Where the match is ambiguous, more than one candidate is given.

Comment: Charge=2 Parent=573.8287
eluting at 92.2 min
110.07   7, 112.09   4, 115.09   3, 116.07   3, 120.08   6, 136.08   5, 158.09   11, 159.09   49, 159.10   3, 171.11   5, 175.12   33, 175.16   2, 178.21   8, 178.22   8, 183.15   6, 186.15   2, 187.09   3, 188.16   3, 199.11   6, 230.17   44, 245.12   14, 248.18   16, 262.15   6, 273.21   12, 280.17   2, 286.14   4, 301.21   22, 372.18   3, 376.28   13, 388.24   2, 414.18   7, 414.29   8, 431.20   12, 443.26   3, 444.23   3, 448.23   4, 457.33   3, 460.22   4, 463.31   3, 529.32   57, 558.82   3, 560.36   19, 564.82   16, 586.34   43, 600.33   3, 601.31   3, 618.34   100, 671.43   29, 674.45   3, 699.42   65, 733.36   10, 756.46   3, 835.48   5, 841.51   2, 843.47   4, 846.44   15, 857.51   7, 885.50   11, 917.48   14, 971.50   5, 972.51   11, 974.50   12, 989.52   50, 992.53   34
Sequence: (tmt)-ALDGLWSR
Certainty: 0.99
Mods: a TMT 6/10/11-plex tag on the N-terminus | Molecular formula: C49[13C]4H84N13[15N]O14 | Error: +2.8 ppm | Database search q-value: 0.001 | Observed mass: 1145.643 Da | Stretches of unproven order: none
Fragment matches: 112.09 imm R-NH3, 158.09 y1-NH3, 159.09 imm W, 171.11 GL internal, 175.12 y1, 230.17 whole tag, 245.12 y2-NH3, 262.15 y2, 273.21 a1, 286.14 LDG internal, 301.21 b1, 414.29 b2, 431.20 y3-NH3, 444.23 GLWS internal, 448.23 y3, 529.32 b3, 564.82 p-H2O(2+), 586.34 b4, 600.33 y5-H2O, 601.31 y5-NH3, 618.34 y5, 671.43 a5, 699.42 b5, 733.36 y6, 846.44 y7, 857.51 a6, 885.50 b6

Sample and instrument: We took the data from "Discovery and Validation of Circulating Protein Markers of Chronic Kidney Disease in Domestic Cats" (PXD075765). Material from Felis catus was analysed. The study sought serum protein biomarkers for early detection of chronic kidney disease in domestic cats. Serum from cats with chronic kidney disease and healthy control cats was profiled by shotgun proteomics in two independent cohorts. Proteins were digested with trypsin. What were the spectra measured on? Orbitrap Fusion Lumos.